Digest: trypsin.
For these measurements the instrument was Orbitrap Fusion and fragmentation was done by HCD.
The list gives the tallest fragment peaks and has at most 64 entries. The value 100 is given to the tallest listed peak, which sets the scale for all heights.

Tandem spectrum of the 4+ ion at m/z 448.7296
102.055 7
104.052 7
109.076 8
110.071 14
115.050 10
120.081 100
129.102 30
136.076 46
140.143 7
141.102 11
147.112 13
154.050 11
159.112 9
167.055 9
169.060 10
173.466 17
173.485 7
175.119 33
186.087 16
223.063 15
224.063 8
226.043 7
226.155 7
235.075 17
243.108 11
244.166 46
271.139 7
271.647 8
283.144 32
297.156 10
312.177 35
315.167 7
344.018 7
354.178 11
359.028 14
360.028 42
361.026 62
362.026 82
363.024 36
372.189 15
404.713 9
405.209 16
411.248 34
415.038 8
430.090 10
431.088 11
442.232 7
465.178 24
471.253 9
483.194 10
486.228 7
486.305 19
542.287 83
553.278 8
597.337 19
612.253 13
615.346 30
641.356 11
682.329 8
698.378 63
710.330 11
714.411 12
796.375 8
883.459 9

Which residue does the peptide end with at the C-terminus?
R, that is, arginine.

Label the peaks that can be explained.
- 120.08: imm. F
- 542.29: y4
- 698.38: y6
- 136.08: imm. Y
- 312.18: y2
- 411.25: y3
- 175.12: y1
- 283.14: a2
- 405.21: y7-17^2
- 186.09: int. GQ
- 372.19: int. K(gg)E
- 110.07: imm. H
- 243.11: int. GQG
- 641.36: y5
- 354.18: int. K(gg)E-18
- 883.46: y8
- 271.65: y4^2
- 553.28: b3
- 442.23: y8^2
- 486.23: int. K(gg)EN
- 102.06: imm. E
- 104.05: imm. M

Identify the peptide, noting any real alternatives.
FYK(gg)ENLGQGVMVHR
P(correct): 99%

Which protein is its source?
Epoxide hydrolase 1 (Ephx1, Q9D379), residues 373 to 386.

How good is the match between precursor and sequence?
Theoretical m/z 448.7294; mass error +0.4 ppm.

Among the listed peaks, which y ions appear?
y1, y2, y3, y4, y5, y6 and y8.

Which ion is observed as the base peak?
m/z 120.081 represents imm. F, namely the immonium ion of phenylalanine.